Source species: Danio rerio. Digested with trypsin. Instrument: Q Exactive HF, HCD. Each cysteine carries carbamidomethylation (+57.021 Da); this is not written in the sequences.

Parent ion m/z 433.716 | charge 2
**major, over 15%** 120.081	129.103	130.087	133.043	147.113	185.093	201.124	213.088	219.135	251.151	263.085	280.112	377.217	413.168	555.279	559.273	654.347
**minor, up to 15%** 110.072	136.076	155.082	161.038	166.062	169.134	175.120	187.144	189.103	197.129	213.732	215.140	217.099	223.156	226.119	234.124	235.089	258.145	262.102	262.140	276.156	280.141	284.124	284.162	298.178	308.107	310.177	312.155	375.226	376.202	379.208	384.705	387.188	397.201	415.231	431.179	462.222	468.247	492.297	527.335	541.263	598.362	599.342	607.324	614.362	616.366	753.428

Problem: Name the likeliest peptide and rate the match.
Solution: DPVSASYK
How sure: 99%

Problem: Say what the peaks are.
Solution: 129.103 y1-H2O, 130.087 y1-NH3, 136.076 imm Y, 147.113 y1, 185.093 a2, 213.088 b2, 258.145 int(VSA), 284.162 a3, 310.177 y2, 312.155 b3, 376.202 y7²⁺, 468.247 y4, 555.279 y5, 654.347 y6

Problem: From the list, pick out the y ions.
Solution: y1, y2, y4, y5, y6 and y7.

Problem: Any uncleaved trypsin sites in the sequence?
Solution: No missed cleavages.

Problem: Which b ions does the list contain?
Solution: b2 and b3.

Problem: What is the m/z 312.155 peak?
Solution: m/z 312.155 is assigned as b3, that is, the first 3 residues (DPV), charge 1+.